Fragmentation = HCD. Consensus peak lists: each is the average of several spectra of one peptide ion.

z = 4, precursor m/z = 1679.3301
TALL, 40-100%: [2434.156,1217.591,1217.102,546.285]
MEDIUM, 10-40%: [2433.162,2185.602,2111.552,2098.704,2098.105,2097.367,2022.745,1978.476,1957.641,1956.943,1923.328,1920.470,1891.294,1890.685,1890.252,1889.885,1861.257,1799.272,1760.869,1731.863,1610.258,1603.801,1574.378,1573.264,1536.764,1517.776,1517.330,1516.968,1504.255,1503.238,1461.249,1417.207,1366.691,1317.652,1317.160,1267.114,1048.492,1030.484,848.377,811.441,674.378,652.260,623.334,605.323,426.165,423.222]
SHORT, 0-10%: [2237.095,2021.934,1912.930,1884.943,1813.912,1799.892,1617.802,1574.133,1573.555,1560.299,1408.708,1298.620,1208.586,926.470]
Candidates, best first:
* DYFPEPVTVSWNSGALTSGVHTFPAVLQSSGLYSLSSVVTVPSSSLGTQTYIC(+57.02)NVN(+0.98)HKPSNTK 40%
* DYFPEPVTVSWNSGALTSGVHTFPAVLQSSGLYSLSSVVTVPSSSLGTQ(+0.98)TYIC(+57.02)NVNHKPSNTK 20%
Localization is not certain.
Ions assigned under the best match: y5 (546.285), y6 (674.378), y7 (811.441), y8 (926.470), y22 (2434.156), y22++ (1217.591), y23++ (1267.114), y24++ (1317.652), y29++ (1560.299), y30++ (1603.801), y34++ (1813.912), y40++ (2111.552), b3 (426.165), b5 (652.260), b7 (848.377), b9 (1048.492), y22-H2O++ (1208.586), y36-NH3++ (1912.930), b9-H2O (1030.484), b36-NH3++ (1889.885), PEPV internal (423.222), PEPVTV internal (623.334)